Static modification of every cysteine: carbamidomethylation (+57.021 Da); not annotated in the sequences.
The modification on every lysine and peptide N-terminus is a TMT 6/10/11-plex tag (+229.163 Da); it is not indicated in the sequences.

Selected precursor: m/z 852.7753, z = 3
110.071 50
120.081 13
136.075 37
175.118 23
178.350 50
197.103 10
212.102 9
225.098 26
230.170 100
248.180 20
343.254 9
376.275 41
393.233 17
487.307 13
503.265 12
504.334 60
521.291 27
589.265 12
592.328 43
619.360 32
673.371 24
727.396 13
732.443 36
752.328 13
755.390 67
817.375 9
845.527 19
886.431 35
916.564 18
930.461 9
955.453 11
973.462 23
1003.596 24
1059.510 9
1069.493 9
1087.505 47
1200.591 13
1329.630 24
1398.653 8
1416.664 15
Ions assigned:
110.071 → imm H
136.075 → imm Y
197.103 → SH-CO internal
225.098 → SH internal
230.170 → tag ion
376.275 → y1
393.233 → b1
487.307 → y2-NH3
504.334 → y2
521.291 → b2
592.328 → b3
619.360 → y3
727.396 → a4
732.443 → y4
755.390 → b4
845.527 → y5
886.431 → b5
916.564 → y6
955.453 → b6-H2O
973.462 → b6
1003.596 → y7
1059.510 → a7
1069.493 → b7-H2O
1087.505 → b7
1200.591 → b8
1329.630 → b9
1398.653 → b10-H2O
1416.664 → b10
Suggested sequence: YQAYMSNLESHSAILDQK
Probability correct: 99%
Competing matches: none
Mods: only the fixed ones
Precursor mass error: -2.1 ppm
Bond coverage: 17 of 17
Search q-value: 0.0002
Residues whose order the peaks leave open: none

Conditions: Species listed for the study: Homo sapiens and Mus musculus. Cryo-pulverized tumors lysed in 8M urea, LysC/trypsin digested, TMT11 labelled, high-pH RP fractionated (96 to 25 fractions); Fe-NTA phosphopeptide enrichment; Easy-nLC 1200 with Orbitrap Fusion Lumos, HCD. Conditions of this sample: material: patient-derived xenograft tumor; clinical group: ER-positive breast cancer; fraction: 05. Digest: trypsin. Fragmentation: HCD.